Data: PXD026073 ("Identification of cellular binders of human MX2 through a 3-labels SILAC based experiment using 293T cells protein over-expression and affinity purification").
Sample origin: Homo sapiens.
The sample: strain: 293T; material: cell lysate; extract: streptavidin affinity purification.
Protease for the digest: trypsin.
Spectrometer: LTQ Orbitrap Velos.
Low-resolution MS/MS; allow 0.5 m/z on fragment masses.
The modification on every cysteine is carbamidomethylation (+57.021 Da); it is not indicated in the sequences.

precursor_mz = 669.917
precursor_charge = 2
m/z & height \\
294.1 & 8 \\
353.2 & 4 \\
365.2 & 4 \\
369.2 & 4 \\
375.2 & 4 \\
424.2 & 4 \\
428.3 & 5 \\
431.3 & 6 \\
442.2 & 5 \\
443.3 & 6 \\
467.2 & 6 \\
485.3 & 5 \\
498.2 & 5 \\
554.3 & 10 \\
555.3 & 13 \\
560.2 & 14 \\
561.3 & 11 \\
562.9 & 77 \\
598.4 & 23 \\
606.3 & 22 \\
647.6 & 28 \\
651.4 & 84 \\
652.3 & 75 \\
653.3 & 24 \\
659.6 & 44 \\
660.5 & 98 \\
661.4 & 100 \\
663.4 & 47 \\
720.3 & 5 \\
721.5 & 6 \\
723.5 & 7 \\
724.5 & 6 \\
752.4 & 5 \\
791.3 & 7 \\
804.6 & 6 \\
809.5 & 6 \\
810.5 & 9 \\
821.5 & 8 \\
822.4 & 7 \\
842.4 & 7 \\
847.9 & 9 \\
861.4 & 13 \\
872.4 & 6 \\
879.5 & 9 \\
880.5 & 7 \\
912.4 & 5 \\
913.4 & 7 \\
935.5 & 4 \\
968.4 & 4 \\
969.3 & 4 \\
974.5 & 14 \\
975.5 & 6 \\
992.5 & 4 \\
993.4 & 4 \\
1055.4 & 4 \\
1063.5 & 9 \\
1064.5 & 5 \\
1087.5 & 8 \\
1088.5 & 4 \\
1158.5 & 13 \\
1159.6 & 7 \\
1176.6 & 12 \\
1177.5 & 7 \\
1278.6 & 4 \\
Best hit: R[Label:13C(6)]IALTDNALIAR[Label:13C(6)]
P(correct): 99%
Not ruled out: nothing close
Formula: C45[13C]12H103N19O17 | Taxon: Homo sapiens | Residues whose order the peaks leave open: T5-D6, N7-A8
Fragment matches: [(660.5, "p-H2O 2+"), (663.4, "y(6)"), (974.5, "b(9)"), (1158.5, "b(11)"), (861.4, "b(8)"), (1176.6, "y(11)"), (1063.5, "y(10)"), (879.5, "y(8)"), (1087.5, "b(10)"), (1177.5, "y(11) iso1"), (443.3, "b(4)-NH3"), (1064.5, "y(10) iso1"), (442.2, "b(4)-H2O"), (992.5, "y(9)"), (1088.5, "b(10) iso1"), (365.2, "y(3)")]